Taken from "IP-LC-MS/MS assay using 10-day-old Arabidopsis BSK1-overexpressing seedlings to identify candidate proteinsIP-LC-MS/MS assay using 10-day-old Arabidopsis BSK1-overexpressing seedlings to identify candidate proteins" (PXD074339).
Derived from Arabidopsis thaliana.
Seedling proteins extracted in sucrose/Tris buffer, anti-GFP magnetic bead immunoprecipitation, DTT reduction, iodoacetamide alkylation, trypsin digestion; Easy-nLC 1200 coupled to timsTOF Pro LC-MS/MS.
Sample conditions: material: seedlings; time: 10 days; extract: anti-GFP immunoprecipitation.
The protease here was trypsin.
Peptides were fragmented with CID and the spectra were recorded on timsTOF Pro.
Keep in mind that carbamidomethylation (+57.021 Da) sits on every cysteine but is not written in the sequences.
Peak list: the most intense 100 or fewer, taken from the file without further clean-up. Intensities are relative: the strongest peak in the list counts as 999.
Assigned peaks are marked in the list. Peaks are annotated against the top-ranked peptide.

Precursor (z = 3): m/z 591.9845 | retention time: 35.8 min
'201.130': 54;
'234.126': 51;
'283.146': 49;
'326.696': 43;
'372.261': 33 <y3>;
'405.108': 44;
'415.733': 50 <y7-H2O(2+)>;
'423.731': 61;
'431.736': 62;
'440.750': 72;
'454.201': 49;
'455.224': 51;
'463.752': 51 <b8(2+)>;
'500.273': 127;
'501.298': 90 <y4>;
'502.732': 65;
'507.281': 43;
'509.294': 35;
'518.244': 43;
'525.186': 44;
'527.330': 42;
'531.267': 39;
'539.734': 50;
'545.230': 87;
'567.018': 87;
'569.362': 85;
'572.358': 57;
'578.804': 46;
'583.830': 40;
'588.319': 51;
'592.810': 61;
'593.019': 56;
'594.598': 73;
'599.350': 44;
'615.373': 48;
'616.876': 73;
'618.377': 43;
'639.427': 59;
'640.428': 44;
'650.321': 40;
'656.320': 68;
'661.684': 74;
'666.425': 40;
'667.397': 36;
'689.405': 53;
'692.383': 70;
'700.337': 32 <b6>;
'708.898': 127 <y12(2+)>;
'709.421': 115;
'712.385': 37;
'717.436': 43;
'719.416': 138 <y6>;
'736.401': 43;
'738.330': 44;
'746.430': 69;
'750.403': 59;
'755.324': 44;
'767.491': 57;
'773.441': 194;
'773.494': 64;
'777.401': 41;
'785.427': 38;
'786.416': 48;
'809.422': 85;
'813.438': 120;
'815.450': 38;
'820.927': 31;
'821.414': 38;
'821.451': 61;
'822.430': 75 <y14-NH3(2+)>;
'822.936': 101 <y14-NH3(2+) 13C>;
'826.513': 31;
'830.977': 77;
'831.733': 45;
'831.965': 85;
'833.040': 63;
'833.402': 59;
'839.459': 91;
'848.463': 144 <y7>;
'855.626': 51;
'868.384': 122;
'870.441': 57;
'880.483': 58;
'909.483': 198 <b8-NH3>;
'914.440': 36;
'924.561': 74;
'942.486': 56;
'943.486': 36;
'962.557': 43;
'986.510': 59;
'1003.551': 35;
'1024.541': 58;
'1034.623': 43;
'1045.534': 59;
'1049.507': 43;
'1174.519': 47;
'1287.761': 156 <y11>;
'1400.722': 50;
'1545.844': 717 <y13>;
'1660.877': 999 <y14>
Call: IDEEGRIIEFAEKPK, confident
Mods: none
Formula: C79H128N20O26
Calculated mass: 1772.9309 Da
Explained intensity: 37%
Bond coverage: 9 of 14
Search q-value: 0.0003
Stretches of unproven order: G5-R6, F10-A11, K13-K15